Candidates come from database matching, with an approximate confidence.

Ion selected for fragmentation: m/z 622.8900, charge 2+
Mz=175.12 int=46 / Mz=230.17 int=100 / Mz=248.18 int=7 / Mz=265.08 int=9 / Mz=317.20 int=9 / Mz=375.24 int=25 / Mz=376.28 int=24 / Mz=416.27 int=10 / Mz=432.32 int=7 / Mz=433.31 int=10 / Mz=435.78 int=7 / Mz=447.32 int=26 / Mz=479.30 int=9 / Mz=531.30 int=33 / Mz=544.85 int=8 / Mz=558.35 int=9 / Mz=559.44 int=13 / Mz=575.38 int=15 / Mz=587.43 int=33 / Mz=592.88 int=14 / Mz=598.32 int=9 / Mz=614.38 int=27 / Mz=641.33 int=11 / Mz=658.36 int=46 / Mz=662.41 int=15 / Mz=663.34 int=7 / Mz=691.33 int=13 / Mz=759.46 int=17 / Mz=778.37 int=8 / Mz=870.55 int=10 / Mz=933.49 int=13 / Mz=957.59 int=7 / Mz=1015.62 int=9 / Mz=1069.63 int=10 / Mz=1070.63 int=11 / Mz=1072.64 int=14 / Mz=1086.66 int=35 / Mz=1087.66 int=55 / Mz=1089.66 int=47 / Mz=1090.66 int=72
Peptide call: (tmt)-K(tmt)PGESLR (0.75) / something else (0.25)
Precursor neutral mass: 1243.765 Da
Fragment matches: {"y1": 175.12, "cleaved tag": 230.17, "y3": 375.24, "b4++": 435.78, "b5++": 479.30, "a1": 559.44, "b1": 587.43, "precursor-NH3++": 614.38, "y6-NH3": 641.33, "y6": 658.36, "b4": 870.55, "b5": 957.59}

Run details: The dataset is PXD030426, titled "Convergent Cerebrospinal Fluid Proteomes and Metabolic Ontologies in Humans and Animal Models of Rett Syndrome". Species listed for the study: Homo sapiens and Rattus norvegicus. Enzymatic digestion was performed using trypsin. Run on Orbitrap Fusion Lumos, fragmented with HCD.